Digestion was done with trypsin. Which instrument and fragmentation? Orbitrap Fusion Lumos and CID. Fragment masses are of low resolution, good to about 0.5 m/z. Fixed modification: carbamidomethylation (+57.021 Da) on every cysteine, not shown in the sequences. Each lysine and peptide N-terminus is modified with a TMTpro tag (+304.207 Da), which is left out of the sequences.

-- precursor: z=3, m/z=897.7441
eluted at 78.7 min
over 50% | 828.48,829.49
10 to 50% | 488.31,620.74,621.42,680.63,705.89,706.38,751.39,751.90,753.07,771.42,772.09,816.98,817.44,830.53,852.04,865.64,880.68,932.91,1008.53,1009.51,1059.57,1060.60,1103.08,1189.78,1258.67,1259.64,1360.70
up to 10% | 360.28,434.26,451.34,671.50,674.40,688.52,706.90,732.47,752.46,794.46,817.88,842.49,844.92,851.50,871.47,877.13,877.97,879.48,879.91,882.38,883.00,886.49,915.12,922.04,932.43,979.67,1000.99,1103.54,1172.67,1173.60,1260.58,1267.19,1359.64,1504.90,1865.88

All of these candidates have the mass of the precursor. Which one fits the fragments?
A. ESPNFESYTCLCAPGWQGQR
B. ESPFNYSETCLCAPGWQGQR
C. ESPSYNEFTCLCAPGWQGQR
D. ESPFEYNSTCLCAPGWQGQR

Final answer: A, ESPNFESYTCLCAPGWQGQR. Matches (b and y ions) = 13 for A, 10 for B, 9 for C and 10 for D.

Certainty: 99%
Ions assigned: y3 (360.28); b1 (434.26); y4 (488.31); y5 (674.40); b9++ (680.63); b4 (732.47); b10-H2O++ (751.39); b11++ (816.98); y7 (828.48); y7 13C (829.49); y14++ (842.49); a5 (851.50); b5 (879.48); b13++ (932.91); b6 (1008.53); y9 (1059.57); y9 13C (1060.60); y10 (1172.67); y10 13C (1173.60); b8 (1258.67); b9 (1359.64)